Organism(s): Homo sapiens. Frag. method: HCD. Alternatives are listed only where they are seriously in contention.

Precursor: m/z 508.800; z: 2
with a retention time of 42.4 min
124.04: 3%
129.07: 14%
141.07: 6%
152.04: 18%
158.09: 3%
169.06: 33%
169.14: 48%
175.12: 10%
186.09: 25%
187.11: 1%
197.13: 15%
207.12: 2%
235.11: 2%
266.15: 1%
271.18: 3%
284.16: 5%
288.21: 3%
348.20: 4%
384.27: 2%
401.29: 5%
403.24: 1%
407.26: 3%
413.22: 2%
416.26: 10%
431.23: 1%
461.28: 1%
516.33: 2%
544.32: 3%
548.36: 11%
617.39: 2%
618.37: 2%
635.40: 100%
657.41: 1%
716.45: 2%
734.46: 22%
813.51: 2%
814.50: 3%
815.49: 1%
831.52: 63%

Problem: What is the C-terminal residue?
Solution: Arginine (R)

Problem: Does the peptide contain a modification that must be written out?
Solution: None to report.

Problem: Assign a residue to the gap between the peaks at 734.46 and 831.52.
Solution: The step is 97.06; proline (P) has residue mass 97.05 and matches it.

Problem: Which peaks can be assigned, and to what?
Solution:
a2 158.09
b2-NH3 169.06
int. PV-CO 169.14
y1 175.12
b2 186.09
int. VS 187.11
int. PV 197.13
int. SF-CO 207.12
int. SF 235.11
int. PVS-H2O 266.15
y2-NH3 271.18
int. PVS 284.16
y2 288.21
int. SFL 348.20
y3-NH3 384.27
y3 401.29
y7-H2O++ 407.26
y7++ 416.26
int. PVSF 431.23
int. SFLL 461.28
int. PVSFL 544.32
y4 548.36
y5-H2O 617.39
y5-NH3 618.37
y5 635.40
int. PVSFLL 657.41
y6-H2O 716.45
y6 734.46
y7-H2O 813.51
y7-NH3 814.50
y7 831.52

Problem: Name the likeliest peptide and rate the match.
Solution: GQPVSFLLR [99%]

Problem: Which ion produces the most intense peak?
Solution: m/z 635.40 is y5: the last 5 residues (SFLLR), charge 1+.

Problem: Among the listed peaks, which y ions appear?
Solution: y1, y2, y3, y4, y5, y6 and y7.